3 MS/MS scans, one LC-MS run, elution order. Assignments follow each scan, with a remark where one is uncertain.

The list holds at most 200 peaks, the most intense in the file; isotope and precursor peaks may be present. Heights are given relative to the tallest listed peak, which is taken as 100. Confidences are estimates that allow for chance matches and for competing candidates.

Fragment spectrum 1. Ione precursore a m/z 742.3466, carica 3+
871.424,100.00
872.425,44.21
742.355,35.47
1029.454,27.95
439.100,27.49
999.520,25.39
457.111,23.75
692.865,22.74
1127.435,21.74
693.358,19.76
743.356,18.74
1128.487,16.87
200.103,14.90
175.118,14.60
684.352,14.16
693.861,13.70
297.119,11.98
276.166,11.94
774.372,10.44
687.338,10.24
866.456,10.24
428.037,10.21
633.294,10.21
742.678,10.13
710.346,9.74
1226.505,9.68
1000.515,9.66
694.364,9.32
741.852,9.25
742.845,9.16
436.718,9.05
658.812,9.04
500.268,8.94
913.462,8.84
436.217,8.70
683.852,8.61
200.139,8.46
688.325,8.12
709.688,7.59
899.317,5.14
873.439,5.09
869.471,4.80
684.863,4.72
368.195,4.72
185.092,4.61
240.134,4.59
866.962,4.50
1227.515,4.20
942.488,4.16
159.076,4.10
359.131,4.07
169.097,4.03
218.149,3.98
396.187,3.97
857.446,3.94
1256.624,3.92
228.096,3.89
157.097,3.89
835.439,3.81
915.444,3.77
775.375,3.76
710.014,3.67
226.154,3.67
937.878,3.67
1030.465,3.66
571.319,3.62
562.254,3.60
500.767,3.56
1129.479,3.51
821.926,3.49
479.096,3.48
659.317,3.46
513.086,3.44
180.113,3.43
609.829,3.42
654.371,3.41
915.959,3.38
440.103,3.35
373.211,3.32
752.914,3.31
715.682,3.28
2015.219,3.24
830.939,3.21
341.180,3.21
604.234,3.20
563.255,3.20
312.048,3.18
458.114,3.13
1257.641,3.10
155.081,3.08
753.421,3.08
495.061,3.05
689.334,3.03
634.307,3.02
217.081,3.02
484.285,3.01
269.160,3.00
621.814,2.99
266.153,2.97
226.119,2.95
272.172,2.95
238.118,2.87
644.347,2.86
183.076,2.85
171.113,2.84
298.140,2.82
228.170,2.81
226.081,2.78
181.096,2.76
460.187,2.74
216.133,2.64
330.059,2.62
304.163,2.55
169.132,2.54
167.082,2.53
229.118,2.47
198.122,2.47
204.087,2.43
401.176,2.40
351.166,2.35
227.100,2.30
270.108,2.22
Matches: {"S(+79.97)RSGSSQELDVKPSASPQER": "very weak, 30%", "SRSGS(+79.97)SQELDVKPSASPQER": "very weak, 20%", "SRSGSS(+79.97)QELDVKPSASPQER": "very weak, 20%", "SRS(+79.97)GSSQELDVKPSASPQER": "very weak, 15%"}
Localization is not certain.
Labelled peaks (first sequence): 175.118: y1, 304.163: y2, 687.338: y6, 774.372: y7, 871.424: y8, 436.217: y8²⁺, 999.520: y9, 500.268: y9²⁺, 899.317: b8, 1127.435: b10, 1226.505: b11, 401.176: b8-H3PO4²⁺, 1029.454: b10-H3PO4, 1256.624: b12-H3PO4, 709.688: precursor-H3PO4³⁺, 436.718: y8²⁺ iso1, 500.767: y9²⁺ iso1, 775.375: y7 iso1, 872.425: y8 iso1, 1000.515: y9 iso1, 1030.465: b10-H3PO4 iso1, 1227.515: b11 iso1

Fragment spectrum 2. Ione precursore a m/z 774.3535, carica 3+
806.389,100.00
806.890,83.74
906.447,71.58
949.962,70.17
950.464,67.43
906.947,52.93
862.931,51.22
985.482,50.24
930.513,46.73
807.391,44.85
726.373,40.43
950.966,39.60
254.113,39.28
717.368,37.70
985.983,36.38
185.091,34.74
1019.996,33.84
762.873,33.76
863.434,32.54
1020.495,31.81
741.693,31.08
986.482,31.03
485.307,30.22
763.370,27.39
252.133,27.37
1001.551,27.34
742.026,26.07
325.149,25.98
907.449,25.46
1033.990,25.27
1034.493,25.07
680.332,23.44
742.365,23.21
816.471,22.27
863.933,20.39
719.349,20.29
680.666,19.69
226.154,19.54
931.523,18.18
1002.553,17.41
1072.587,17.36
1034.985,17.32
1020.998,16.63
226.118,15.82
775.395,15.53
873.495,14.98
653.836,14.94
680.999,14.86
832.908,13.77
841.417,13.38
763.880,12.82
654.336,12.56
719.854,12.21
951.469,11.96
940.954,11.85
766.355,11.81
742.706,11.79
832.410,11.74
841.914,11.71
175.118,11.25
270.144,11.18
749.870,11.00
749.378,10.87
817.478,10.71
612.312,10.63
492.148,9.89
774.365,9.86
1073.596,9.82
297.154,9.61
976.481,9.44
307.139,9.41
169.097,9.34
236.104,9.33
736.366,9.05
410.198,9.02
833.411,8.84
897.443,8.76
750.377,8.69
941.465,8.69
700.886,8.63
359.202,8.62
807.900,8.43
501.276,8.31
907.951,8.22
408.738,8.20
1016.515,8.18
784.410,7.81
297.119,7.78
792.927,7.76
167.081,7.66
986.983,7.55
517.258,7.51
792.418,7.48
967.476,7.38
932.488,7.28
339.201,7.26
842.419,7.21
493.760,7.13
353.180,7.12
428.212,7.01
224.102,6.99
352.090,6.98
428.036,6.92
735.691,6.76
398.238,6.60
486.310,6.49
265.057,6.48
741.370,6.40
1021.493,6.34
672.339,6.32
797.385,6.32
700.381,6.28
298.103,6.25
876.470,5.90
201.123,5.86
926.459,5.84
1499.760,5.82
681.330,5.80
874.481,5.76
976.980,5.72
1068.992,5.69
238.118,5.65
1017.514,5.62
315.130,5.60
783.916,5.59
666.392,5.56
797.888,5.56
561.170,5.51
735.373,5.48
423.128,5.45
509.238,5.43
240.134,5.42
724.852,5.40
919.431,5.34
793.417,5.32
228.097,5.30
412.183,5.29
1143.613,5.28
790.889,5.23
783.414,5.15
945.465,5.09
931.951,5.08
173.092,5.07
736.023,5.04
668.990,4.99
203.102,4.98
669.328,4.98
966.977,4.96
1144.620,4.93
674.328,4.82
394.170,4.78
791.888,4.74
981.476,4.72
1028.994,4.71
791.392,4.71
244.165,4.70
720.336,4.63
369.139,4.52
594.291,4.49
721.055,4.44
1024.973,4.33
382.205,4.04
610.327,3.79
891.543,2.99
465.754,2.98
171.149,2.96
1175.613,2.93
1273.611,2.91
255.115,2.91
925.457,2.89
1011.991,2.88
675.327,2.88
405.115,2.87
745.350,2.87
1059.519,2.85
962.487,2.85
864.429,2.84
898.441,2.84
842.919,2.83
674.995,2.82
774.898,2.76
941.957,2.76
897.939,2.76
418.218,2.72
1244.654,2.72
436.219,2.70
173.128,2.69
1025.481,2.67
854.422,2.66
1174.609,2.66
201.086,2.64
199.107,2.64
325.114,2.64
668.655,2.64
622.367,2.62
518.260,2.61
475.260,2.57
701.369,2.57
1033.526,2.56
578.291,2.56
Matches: {"SPS(+79.97)ASSLSSMSSVASSVSSRPSR": "strong, 85%", "S(+79.97)PSASSLSSMSSVASSVSSRPSR": "very weak, 15%"}
Localization is not certain.
Modified residues: phosphorylation on S3 | Mass error: +0.9 ppm | Matched intensity: 53%
Labelled peaks (first sequence): 175.118: y1, 359.202: y3, 1033.526: y10, 610.327: y12²⁺, 653.836: y13²⁺, 762.873: y15²⁺, 806.389: y16²⁺, 862.931: y17²⁺, 906.447: y18²⁺, 949.962: y19²⁺, 985.482: y20²⁺, 185.091: b2, 352.090: b3, 423.128: b4, 672.339: y6-NH3, 945.465: y9-NH3, 1016.515: y10-NH3, 797.385: y16-H2O²⁺, 854.422: y17-NH3²⁺, 897.443: y18-H2O²⁺, 940.954: y19-H2O²⁺, 976.481: y20-H2O²⁺, 1019.996: y21-H3PO4²⁺, 167.081: b2-H2O, 254.113: b3-H3PO4, 325.149: b4-H3PO4, 405.115: b4-H2O, 412.183: b5-H3PO4, 492.148: b5-H2O, 1024.973: b22-H3PO4²⁺, 741.693: precursor-H3PO4³⁺, 173.128: internal-SL-CO, 201.123: internal-SL, 265.057: internal-PS(+79.97), 255.115: b3-H3PO4 iso1, 654.336: y13²⁺ iso1, 742.026: precursor-H3PO4³⁺ iso1, 742.365: precursor-H3PO4³⁺ iso2, 742.706: precursor-H3PO4³⁺ iso3, 763.370: y15²⁺ iso1, 797.888: y16-H2O²⁺ iso1, 806.890: y16²⁺ iso1, 807.391: y16²⁺ iso2, 807.900: y16²⁺ iso3, 863.434: y17²⁺ iso1, 863.933: y17²⁺ iso2, 864.429: y17²⁺ iso3, 897.939: y18-H2O²⁺ iso1, 898.441: y18-H2O²⁺ iso2, 906.947: y18²⁺ iso1, 907.449: y18²⁺ iso2, 907.951: y18²⁺ iso3, 950.464: y19²⁺ iso1, 950.966: y19²⁺ iso2, 951.469: y19²⁺ iso3, 976.980: y20-H2O²⁺ iso1, 985.983: y20²⁺ iso1, 986.482: y20²⁺ iso2, 986.983: y20²⁺ iso3, 1017.514: y10-NH3 iso1, 1020.495: y21-H3PO4²⁺ iso1, 1020.998: y21-H3PO4²⁺ iso2, 1021.493: y21-H3PO4²⁺ iso3, 1025.481: b22-H3PO4²⁺ iso1

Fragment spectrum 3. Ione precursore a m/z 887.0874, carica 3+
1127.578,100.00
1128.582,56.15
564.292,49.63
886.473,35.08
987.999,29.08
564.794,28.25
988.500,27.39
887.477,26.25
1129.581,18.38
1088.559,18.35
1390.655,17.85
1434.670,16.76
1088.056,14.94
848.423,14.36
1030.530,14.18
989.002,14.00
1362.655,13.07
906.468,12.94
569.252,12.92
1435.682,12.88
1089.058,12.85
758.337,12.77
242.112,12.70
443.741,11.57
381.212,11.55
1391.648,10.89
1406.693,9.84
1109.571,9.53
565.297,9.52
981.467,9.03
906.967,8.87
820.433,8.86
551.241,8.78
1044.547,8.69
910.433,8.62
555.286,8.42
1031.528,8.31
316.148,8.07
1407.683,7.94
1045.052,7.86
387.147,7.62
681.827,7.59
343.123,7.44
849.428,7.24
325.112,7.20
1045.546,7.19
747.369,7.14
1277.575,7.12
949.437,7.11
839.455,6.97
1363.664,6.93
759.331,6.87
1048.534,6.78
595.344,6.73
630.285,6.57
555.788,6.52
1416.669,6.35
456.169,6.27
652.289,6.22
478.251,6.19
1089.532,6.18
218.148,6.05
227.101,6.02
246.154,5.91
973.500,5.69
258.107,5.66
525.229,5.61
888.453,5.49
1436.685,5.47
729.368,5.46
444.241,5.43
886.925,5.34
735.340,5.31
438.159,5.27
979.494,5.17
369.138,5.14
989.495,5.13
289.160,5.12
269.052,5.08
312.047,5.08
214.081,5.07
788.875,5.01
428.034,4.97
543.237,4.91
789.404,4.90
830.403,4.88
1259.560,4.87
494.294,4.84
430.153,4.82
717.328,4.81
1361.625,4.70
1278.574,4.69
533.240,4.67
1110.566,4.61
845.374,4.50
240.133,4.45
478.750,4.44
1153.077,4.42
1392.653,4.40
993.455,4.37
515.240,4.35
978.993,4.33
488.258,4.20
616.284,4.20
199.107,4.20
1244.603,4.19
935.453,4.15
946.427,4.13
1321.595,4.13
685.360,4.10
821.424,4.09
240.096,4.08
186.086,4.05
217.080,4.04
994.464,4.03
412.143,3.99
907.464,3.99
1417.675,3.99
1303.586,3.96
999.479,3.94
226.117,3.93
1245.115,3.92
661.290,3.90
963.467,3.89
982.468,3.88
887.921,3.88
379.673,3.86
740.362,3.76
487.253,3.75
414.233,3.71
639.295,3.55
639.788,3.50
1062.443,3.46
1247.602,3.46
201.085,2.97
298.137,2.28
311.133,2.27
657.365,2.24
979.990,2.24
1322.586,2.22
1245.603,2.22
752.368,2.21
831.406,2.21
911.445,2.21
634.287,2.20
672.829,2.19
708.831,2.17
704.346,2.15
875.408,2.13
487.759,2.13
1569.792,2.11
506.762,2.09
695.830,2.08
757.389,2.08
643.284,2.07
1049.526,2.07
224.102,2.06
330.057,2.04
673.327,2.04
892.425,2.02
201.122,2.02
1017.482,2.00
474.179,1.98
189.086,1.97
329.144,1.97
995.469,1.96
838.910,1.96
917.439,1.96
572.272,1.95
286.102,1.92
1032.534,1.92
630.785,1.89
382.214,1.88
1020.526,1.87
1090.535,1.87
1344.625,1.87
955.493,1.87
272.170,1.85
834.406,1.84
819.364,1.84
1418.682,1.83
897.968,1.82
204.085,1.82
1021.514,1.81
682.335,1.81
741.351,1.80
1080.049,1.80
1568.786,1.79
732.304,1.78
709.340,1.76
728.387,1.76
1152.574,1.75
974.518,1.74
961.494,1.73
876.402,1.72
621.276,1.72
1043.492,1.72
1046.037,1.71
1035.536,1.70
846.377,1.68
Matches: {"TS(+79.97)SESIYSRPGSSIPGSPGHTIYAK": "weak, 50%", "T(+79.97)SSESIYSRPGSSIPGSPGHTIYAK": "weak, 40%", "TSS(+79.97)ESIYSRPGSSIPGSPGHTIYAK": "very weak, 5%"}
Localization is not certain.
Labelled peaks (first sequence): 218.148: y2, 381.212: y3, 494.294: y4, 595.344: y5, 443.741: y8²⁺, 973.500: y9, 487.253: y9²⁺, 1030.530: y10, 1127.578: y11, 564.292: y11²⁺, 1568.786: y16, 906.468: y18²⁺, 987.999: y19²⁺, 1044.547: y20²⁺, 1088.056: y21²⁺, 1152.574: y22²⁺, 269.052: b2, 201.122: y2-NH3, 955.493: y9-H2O, 478.251: y9-H2O²⁺, 506.762: y10-H2O²⁺, 1109.571: y11-H2O, 555.286: y11-H2O²⁺, 978.993: y19-H2O²⁺, 1035.536: y20-H2O²⁺, 258.107: b3-H3PO4, 387.147: b4-H3PO4, 474.179: b5-H3PO4, 993.455: b9-H3PO4, 1321.595: b13-H3PO4, 1434.670: b14-H3PO4, 189.086: internal-SE-CO, 217.080: internal-SE, 224.102: internal-PGS-H2O, 242.112: internal-PGS, 329.144: internal-PGSS, 533.240: internal-PGSPGH, 382.214: y3 iso1, 444.241: y8²⁺ iso1, 478.750: y9-H2O²⁺ iso1, 487.759: y9²⁺ iso1, 555.788: y11-H2O²⁺ iso1, 564.794: y11²⁺ iso1, 565.297: y11²⁺ iso2, 906.967: y18²⁺ iso1, 907.464: y18²⁺ iso2, 979.494: y19-H2O²⁺ iso1, 979.990: y19-H2O²⁺ iso2, 988.500: y19²⁺ iso1, 989.002: y19²⁺ iso2, 989.495: y19²⁺ iso3, 994.464: b9-H3PO4 iso1, 995.469: b9-H3PO4 iso2, 1031.528: y10 iso1, 1032.534: y10 iso2, 1045.052: y20²⁺ iso1, 1045.546: y20²⁺ iso2, 1088.559: y21²⁺ iso1, 1089.058: y21²⁺ iso2, 1110.566: y11-H2O iso1, 1128.582: y11 iso1, 1129.581: y11 iso2, 1153.077: y22²⁺ iso1, 1435.682: b14-H3PO4 iso1, 1436.685: b14-H3PO4 iso2, 1569.792: y16 iso1

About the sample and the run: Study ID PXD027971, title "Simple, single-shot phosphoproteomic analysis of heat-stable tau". Organisms in this study: Macaca mulatta and Rattus norvegicus. Conditions of this sample: material: dorsolateral prefrontal cortex; time: 28.6 years of age; age group: aged; extract: heat-stable fraction, TiO2 phosphopeptide enrichment. Cleaved with trypsin. Spectrometer: Q Exactive.